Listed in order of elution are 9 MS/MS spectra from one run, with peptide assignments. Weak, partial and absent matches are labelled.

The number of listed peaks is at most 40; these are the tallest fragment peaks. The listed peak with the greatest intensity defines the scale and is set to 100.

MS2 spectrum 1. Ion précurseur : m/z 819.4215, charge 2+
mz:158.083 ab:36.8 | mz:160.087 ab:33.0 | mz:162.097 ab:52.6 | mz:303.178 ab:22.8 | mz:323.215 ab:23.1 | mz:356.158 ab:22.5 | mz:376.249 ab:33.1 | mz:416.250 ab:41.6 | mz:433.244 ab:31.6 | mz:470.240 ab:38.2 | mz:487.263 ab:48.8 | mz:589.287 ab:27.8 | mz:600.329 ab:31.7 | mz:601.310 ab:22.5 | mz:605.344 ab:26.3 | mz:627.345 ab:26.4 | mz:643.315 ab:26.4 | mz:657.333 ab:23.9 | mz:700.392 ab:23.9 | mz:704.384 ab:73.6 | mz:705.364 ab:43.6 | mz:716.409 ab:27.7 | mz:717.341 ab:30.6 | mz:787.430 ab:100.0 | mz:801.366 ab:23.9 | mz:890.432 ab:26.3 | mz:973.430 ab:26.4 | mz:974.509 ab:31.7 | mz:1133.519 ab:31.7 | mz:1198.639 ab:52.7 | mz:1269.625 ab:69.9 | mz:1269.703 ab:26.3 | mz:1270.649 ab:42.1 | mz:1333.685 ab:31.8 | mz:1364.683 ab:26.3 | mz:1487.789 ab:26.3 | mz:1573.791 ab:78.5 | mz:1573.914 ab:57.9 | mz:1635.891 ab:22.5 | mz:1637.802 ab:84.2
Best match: [iTRAQ8plex]-AGEM[Oxidation]TEVLPSQR
Chance of being right: 90%
Protein: CRAL-TRIO domain-containing protein (SEC14L3, A0ABI8A7K4); Stretches of unproven order: G2-L8, P9-S10, Q11-R12
Fragment ions:
m/z 303.178: y2
m/z 487.263: y4
m/z 376.249: b1
m/z 470.240: y4-NH3
m/z 974.509: b7-CH4SO
m/z 787.430: parent-CH4SO²⁺

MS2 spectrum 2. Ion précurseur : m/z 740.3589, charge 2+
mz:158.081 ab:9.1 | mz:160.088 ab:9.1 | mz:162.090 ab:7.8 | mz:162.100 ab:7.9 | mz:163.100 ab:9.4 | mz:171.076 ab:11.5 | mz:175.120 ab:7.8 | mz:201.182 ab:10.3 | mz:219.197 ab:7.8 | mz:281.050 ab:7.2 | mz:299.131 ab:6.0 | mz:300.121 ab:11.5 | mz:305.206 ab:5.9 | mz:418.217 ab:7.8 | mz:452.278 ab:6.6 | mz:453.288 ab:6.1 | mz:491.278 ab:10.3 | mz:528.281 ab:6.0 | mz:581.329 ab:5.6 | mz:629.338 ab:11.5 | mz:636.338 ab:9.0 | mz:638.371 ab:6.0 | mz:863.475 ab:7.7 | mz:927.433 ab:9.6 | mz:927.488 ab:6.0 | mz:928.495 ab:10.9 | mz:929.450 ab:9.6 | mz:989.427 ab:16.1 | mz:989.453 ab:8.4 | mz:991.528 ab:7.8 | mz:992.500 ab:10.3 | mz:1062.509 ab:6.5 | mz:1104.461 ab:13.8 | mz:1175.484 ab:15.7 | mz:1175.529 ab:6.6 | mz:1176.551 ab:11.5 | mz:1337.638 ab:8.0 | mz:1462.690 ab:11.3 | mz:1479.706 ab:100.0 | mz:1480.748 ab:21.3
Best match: [iTRAQ8plex]-ADQEANEWGR
Chance of being right: 90%
Protein: Serum amyloid A protein (SAA, Q1T772); Stretches of unproven order: Q3-E7, W8-G9
Fragment ions:
m/z 175.120: y1
m/z 418.217: y3
m/z 989.453: y8
m/z 1104.461: y9
m/z 491.278: b2
m/z 1062.509: b7

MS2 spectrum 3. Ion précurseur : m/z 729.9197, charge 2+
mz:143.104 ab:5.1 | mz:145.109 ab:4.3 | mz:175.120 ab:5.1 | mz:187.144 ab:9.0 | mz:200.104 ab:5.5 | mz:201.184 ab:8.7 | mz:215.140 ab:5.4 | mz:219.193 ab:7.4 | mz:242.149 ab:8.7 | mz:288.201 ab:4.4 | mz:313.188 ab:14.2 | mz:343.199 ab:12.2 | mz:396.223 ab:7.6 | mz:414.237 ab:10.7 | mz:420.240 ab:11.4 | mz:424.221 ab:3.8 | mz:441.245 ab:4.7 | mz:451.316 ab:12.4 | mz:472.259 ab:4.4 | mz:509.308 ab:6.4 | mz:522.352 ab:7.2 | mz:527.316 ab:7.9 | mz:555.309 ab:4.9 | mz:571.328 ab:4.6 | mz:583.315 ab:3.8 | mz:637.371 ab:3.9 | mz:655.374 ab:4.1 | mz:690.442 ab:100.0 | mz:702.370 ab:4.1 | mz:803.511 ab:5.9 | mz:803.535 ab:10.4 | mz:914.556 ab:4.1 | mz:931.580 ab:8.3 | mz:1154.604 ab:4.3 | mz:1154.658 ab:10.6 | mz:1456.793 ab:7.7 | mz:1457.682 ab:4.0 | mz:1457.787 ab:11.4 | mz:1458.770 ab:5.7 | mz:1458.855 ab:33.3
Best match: [iTRAQ8plex]-GGLSVAVPGEIR
Chance of being right: 70%
Fragment ions:
m/z 175.120: y1
m/z 288.201: y2
m/z 571.328: y5
m/z 1458.855: parent

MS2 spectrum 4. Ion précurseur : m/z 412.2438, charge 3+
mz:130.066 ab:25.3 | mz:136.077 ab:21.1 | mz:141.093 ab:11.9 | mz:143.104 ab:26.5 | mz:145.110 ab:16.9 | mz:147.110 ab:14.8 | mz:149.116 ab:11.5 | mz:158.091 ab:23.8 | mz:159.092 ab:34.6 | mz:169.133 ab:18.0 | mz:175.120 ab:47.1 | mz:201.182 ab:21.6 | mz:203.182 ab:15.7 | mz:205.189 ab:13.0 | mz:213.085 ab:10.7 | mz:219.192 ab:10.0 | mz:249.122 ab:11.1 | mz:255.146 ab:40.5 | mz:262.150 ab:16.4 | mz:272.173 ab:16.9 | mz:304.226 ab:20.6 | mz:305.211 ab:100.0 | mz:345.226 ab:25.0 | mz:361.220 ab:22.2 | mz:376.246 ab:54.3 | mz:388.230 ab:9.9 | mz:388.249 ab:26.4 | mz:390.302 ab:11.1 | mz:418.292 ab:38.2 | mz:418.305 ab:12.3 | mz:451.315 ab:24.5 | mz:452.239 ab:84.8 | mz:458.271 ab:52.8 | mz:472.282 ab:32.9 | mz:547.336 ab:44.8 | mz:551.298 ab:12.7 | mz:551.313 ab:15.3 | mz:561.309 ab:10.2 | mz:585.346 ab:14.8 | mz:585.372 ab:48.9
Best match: [iTRAQ8plex]-LEMVPVSR
Chance of being right: 90%
Protein: ASPSCR1 tether for SLC2A4, UBX domain containing (ASPSCR1, A0ABI7Y162); Stretches of unproven order: M3-V4
Fragment ions:
m/z 175.120: y1
m/z 262.150: y2
m/z 361.220: y3
m/z 458.271: y4
m/z 418.292: b1
m/z 547.336: b2
m/z 158.091: y1-NH3
m/z 390.302: a1
m/z 305.211: intact tag

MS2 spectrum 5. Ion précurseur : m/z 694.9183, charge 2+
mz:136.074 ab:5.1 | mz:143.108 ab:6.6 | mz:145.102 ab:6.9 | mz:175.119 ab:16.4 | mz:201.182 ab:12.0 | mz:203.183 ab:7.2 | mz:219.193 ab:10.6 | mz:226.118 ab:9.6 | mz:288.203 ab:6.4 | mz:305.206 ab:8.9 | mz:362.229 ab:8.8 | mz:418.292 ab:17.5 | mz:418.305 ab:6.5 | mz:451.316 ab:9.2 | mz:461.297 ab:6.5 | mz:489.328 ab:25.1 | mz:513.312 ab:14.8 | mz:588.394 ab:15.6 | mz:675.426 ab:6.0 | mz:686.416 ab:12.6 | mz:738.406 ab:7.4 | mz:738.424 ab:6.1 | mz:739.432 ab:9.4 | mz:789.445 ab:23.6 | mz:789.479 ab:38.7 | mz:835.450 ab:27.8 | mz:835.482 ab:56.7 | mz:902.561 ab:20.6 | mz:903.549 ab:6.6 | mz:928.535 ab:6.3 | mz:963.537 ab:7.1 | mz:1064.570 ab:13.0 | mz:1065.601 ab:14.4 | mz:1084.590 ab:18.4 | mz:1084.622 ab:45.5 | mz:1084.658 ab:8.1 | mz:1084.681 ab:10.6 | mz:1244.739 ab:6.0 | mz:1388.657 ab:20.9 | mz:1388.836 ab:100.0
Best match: [iTRAQ8plex]-GVLEPLTSLR
Chance of being right: 90%
Protein: Tetratricopeptide repeat, ankyrin repeat and coiled-coil containing 1 (TANC1, A0ABI7YN68); Stretches of unproven order: L3-E4, P5-S8
Fragment ions:
m/z 175.119: y1
m/z 288.203: y2
m/z 686.416: y6
m/z 928.535: y8
m/z 362.229: b1
m/z 461.297: b2
m/z 1388.836: parent
Likely also present: [iTRAQ8plex]-IAVSNIITQPPQPGAIR (3+, m/z 693.74): b2 489.328, y5 513.312, b3 588.394, b4 675.426, y7 738.424, y10 1064.570, b9 1244.739

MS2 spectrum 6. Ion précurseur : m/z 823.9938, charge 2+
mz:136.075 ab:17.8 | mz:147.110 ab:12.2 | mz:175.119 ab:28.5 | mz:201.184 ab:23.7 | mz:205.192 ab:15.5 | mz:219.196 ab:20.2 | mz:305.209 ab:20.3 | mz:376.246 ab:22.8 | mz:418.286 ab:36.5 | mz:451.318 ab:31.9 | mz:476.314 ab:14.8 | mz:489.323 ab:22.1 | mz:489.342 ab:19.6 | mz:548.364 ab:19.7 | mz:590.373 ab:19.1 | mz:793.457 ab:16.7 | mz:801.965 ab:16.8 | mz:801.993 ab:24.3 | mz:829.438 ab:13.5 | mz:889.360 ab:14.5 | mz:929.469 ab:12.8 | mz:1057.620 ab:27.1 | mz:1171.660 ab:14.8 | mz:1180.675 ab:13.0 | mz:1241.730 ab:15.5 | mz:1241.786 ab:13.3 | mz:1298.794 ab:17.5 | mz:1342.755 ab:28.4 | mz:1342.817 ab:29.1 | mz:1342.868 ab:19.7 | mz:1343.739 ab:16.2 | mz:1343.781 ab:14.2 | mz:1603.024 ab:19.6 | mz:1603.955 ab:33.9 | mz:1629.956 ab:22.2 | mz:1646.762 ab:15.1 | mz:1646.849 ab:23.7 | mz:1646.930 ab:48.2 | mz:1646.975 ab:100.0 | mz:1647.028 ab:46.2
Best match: [iTRAQ8plex]-TAIQGLQVMLLR
Chance of being right: 90%
Protein: Ring finger protein 213 (RNF213, A0ABI7Z923); Stretches of unproven order: A2-I3, Q4-L11
Fragment ions:
m/z 175.119: y1
m/z 1057.620: y9
m/z 1241.730: y11
m/z 590.373: b3
m/z 1342.755: b10-NH3

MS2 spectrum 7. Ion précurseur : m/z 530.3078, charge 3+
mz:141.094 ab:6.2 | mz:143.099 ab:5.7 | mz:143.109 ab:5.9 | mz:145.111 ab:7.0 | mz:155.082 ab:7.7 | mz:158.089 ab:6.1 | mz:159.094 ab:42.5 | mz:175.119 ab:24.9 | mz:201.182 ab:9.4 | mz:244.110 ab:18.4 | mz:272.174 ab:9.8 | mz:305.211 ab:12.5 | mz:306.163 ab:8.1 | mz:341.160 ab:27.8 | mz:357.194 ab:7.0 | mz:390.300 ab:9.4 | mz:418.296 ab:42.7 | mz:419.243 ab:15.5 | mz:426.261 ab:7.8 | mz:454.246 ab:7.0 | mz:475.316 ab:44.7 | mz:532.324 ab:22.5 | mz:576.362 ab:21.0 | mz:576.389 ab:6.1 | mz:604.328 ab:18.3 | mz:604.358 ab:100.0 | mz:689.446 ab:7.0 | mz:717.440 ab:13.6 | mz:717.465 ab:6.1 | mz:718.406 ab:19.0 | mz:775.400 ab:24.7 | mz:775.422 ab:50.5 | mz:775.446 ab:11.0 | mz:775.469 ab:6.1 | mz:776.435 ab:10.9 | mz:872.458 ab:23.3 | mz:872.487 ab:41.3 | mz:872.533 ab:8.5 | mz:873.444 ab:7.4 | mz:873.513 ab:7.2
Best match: [iTRAQ8plex]-LGELPGWILMR
Chance of being right: 99%
Protein: ATP synthase F(0) complex subunit f, mitochondrial (ATP5MF, A0ABI7WET9); Stretches of unproven order: none
Fragment ions:
m/z 175.119: y1
m/z 306.163: y2
m/z 419.243: y3
m/z 532.324: y4
m/z 718.406: y5
m/z 775.422: y6
m/z 872.487: y7
m/z 418.296: b1
m/z 475.316: b2
m/z 604.358: b3
m/z 717.440: b4
m/z 390.300: a1
m/z 576.362: a3
m/z 689.446: a4
m/z 155.082: internal PG
m/z 244.110: internal GW
m/z 341.160: internal PGW
m/z 357.194: internal GWI
m/z 454.246: internal LPGW
m/z 159.094: Imm-W
m/z 305.211: intact tag

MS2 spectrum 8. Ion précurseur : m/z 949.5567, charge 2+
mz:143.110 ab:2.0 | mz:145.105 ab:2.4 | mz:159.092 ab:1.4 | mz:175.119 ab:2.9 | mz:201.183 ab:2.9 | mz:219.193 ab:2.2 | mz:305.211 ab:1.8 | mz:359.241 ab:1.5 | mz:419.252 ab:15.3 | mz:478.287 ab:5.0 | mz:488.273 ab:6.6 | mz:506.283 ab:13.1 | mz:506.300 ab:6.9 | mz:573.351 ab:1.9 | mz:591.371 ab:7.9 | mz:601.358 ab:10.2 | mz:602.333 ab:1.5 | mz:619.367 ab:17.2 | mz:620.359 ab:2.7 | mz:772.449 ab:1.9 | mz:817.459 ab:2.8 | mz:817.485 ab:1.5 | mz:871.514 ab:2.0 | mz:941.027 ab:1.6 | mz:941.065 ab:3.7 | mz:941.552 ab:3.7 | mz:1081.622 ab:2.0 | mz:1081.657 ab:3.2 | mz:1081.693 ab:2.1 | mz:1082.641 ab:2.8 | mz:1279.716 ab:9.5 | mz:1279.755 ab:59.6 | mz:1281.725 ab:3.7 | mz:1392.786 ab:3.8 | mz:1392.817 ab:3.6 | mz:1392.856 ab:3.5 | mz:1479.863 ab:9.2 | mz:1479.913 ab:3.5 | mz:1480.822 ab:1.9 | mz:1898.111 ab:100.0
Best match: [iTRAQ8plex]-NSLPTPIVNWLLAR
Chance of being right: 99%
Protein: Dimethylaniline monooxygenase [N-oxide-forming] (FMO1, A0ABI7WAA9); Stretches of unproven order: P4-T5, P6-I7, N9-L11, L12-A13
Fragment ions:
m/z 175.119: y1
m/z 359.241: y3
m/z 772.449: y6
m/z 871.514: y7
m/z 1081.657: y9
m/z 1279.755: y11
m/z 1392.856: y12
m/z 1479.863: y13
m/z 419.252: b1
m/z 506.283: b2
m/z 619.367: b3
m/z 817.459: b5
m/z 488.273: b2-H2O
m/z 601.358: b3-H2O
m/z 602.333: b3-NH3
m/z 478.287: a2
m/z 591.371: a3
m/z 941.065: parent-NH3²⁺
m/z 1898.111: parent
m/z 159.092: Imm-W
m/z 305.211: intact tag

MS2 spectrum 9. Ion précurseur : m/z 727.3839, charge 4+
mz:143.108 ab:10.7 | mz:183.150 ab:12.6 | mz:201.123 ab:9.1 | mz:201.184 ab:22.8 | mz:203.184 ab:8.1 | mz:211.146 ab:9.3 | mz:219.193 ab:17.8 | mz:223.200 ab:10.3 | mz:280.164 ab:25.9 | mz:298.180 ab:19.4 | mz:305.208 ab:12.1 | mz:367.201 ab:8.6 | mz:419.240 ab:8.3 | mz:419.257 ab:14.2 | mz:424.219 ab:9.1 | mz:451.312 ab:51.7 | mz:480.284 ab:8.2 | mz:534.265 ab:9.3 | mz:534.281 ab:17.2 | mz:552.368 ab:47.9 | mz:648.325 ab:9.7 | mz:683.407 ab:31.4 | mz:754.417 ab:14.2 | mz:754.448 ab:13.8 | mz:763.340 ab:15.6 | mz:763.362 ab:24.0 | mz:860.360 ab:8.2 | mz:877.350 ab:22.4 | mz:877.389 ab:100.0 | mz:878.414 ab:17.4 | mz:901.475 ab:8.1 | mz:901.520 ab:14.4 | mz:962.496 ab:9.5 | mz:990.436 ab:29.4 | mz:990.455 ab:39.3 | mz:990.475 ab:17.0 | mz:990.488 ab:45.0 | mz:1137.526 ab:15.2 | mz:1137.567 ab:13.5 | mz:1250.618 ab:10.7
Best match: [iTRAQ8plex]-NNNDNIFLSPLSISTAFAMTK[iTRAQ8plex]
Chance of being right: 90%
Protein: Antithrombin-III (SERPINC1, P41361); Stretches of unproven order: N2-A16
Fragment ions:
m/z 451.312: y1
m/z 552.368: y2
m/z 683.407: y3
m/z 754.448: y4
m/z 901.520: y5
m/z 419.257: b1

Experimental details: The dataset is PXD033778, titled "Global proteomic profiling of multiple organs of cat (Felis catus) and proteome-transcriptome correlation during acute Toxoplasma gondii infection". Derived from Felis catus. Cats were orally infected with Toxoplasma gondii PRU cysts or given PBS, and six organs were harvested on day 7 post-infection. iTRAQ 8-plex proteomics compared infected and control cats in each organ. Recorded for this sample: time: 7 days post-infection. Digestion was done with trypsin. MS/MS acquired on TripleTOF 5600.